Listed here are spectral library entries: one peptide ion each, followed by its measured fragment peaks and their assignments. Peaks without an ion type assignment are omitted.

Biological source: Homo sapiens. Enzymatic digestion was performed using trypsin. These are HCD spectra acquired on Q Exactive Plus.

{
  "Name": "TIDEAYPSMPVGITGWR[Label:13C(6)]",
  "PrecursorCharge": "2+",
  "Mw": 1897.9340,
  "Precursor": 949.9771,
  "mz_array": [171.113,181.139,185.094,187.144,201.088,201.124,215.140,229.119,245.077,312.155,316.114,330.166,424.243,441.196,459.211,479.179,502.250,512.237,525.295,530.246,603.827,675.301,685.357,695.397,891.514,1022.552,1109.585,1188.629,1189.601,1206.641,1369.704,1440.736,1569.802,1684.828],
  "intensity_array": [1,3,2,15,2,3,7,2,10,2,20,7,2,2,6,2,1,7,4,6,2,4,2,5,23,2,6,3,4,100,17,5,2,5],
  "label": ["GI internal","y1","PS internal","a2","EA internal","ID-CO internal","b2","ID internal","DE internal","b3-H2O","DEA internal","b3","y3","b4-H2O","b4","DEAY internal","a5","b5-H2O","y4","b5","y11(2+)","b6-H2O","y12(2+)","y6","y8","y9","y10","y11-H2O","y11-NH3","y11","y12","y13","y14","y15"]
}
Confidence: confident, 99%

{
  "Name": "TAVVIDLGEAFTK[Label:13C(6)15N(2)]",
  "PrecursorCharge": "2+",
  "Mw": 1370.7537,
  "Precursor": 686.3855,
  "mz_array": [143.118,145.097,155.128,171.113,171.149,173.092,185.165,199.144,201.124,213.159,229.118,238.164,254.150,256.175,258.108,270.181,272.161,328.185,343.237,353.220,371.232,403.245,415.185,427.256,474.281,484.312,603.326,660.344,773.429,870.449,888.456,983.539,1001.541,1082.597,1100.609,1199.684],
  "intensity_array": [4,46,6,3,20,100,7,17,4,3,3,2,4,12,5,3,92,5,8,3,22,14,3,3,20,2,6,29,29,2,56,4,69,3,49,14],
  "label": ["AV-CO internal","a2","y1","AV internal","VV-CO internal","b2","VI-CO internal","VV internal","ID-CO internal","VI internal","ID internal","y2-H2O","b3-H2O","y2","GEA internal","AVV internal","b3","VID internal","a4","b4-H2O","b4","y3","DLGE internal","VVID internal","y4","b5","y5","y6","y7","y8-H2O","y8","y9-H2O","y9","y10-H2O","y10","y11"]
}
Confidence: confident, 99%